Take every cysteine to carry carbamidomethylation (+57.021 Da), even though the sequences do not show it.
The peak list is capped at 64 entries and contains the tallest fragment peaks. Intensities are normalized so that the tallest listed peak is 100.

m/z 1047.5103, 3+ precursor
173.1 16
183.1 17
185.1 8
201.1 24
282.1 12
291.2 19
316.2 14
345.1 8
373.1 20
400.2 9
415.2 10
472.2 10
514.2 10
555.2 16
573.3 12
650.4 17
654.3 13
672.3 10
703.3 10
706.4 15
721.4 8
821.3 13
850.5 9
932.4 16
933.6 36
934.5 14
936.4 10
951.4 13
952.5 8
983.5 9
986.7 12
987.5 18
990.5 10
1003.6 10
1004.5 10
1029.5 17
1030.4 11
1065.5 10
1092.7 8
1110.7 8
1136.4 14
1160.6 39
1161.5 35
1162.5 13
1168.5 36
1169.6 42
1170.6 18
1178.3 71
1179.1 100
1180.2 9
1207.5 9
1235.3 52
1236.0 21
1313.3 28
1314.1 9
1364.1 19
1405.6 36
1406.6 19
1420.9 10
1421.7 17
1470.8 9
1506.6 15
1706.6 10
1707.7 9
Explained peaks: 173.1 -> a2, 183.1 -> b2-H2O, 201.1 -> b2, 282.1 -> b3-H2O, 291.2 -> y2, 415.2 -> b4, 555.2 -> b6-H2O, 573.3 -> b6, 654.3 -> b7-H2O, 672.3 -> b7, 703.3 -> y13++, 706.4 -> y6, 821.3 -> y7, 936.4 -> y8, 986.7 -> y18++, 1029.5 -> b21-H2O++, 1065.5 -> y9, 1136.4 -> y10, 1160.6 -> b23++, 1169.6 -> b12, 1170.6 -> b12 isotope, 1178.3 -> y22++, 1207.5 -> y11, 1235.3 -> y23++, 1313.3 -> y25++, 1364.1 -> y26++, 1405.6 -> y13, 1406.6 -> y13 isotope, 1421.7 -> y27++, 1470.8 -> y28++, 1506.6 -> y14, 1706.6 -> y16, 1707.7 -> y16 isotope
Suggested sequence: VTVDTGVIPASEEK[Label:13C(6)15N(2)]AETPTAAEDDNEGDK[Label:13C(6)15N(2)]K[Label:13C(6)15N(2)] (99%)
Modified residues: a heavy SILAC label on K14, a heavy SILAC label on K29 and a heavy SILAC label on K30; Elemental formula: C111[13C]18H210N28[15N]6O55; Theoretical neutral mass: 3139.5107 Da; Order not shown by the fragments: V1-T2, P9-E12, E13-K14, A15-E16, P18-T19, N25-D28

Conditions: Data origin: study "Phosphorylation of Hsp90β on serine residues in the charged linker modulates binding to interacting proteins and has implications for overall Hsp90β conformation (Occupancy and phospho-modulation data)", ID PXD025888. Material from Homo sapiens was analysed. Note that the instrument was Orbitrap Fusion. Fragment tolerance: 0.5 m/z.